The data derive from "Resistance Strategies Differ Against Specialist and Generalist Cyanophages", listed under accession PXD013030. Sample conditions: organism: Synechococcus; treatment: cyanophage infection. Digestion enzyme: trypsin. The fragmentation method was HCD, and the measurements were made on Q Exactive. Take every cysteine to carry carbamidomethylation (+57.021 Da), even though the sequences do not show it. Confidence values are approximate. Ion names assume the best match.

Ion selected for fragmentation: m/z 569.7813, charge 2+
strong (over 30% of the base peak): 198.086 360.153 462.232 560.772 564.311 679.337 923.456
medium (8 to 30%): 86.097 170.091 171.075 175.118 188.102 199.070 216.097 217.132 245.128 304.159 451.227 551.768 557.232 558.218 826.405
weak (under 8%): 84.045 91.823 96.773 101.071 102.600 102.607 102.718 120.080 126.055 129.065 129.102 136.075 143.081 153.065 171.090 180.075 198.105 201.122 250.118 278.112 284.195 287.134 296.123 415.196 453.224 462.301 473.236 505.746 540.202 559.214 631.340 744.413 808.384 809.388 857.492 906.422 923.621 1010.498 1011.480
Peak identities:
84.045: immonium E-H2O
86.097: immonium L/I
101.071: a1
120.080: immonium F
175.118: y1
188.102: a2
198.086: b2-H2O
199.070: b2-NH3
216.097: b2
217.132: internal PF-CO
245.128: internal PF
287.134: y2-NH3
296.123: b3-NH3
304.159: y2
360.153: internal PFD
451.227: y3
453.224: y7-H2O 2+
462.232: y7 2+
473.236: internal PFDL
505.746: y8 2+
557.232: b5-H2O
558.218: b5-NH3
560.772: precursor-H2O 2+
564.311: y4
679.337: y5
826.405: y6
906.422: y7-NH3
923.456: y7
1010.498: y8
Match: QSPFDLFER [very strong]
PTMs: none
Calculated mass: 1137.5455 Da
Mass error: +2.3 ppm
Bonds covered: 8 of 8
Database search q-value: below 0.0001
Order taken from the database: none